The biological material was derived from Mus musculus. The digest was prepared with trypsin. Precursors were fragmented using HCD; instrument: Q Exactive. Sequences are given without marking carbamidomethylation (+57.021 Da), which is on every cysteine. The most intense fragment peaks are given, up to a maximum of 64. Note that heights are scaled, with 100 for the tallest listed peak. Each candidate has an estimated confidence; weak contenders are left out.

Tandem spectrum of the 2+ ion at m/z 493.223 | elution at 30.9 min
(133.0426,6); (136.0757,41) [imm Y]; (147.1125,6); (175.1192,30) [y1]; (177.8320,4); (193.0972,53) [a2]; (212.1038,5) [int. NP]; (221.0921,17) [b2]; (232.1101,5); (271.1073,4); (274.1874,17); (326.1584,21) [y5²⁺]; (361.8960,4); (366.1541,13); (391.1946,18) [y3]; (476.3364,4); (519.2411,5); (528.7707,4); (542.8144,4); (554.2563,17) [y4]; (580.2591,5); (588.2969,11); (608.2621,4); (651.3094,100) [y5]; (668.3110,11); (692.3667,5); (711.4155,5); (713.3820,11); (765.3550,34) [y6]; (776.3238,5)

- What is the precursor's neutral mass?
  The neutral mass is 984.431 Da, from (m/z − 1.00728) × 2.

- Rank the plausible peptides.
  GYNPYTDR (confidence 0.99)